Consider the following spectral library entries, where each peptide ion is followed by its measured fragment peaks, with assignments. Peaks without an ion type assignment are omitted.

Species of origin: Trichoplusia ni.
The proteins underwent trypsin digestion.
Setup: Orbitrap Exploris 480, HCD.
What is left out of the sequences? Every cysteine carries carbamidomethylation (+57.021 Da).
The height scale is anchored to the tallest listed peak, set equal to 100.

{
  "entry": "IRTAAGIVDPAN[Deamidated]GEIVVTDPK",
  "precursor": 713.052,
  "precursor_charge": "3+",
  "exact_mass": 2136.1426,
  "ions": {"129.103": [7, "y1-H2O"],"141.104": [12, "int. PA-CO"],"169.099": [14, "int. PA"],"185.093": [9, "int. DP-CO"],"213.088": [10, "int. DP"],"215.104": [10, "int. VD"],"226.157": [5, "y2-H2O"],"244.167": [57, "y2"],"284.127": [11, "int. DPA"],"302.101": [7, "int. N[Deamidated]GE"],"342.216": [5, "b7^2"],"415.185": [5, "int. N[Deamidated]GEI"],"460.244": [9, "y4"],"470.191": [5, "int. PAN[Deamidated]GE"],"559.314": [10, "y5"],"570.341": [29, "b6"],"620.830": [18, "y12^2"],"655.430": [22, "a7"],"658.380": [13, "y6"],"683.425": [66, "b7"],"754.500": [17, "a8"],"771.467": [12, "y7"],"781.413": [5, "b16-NH3^2"],"782.496": [25, "b8"],"897.521": [100, "b9"],"957.529": [7, "y9"],"1072.559": [35, "y10"],"1143.594": [10, "y11"],"1240.650": [12, "y12"]}
}
How sure: 99%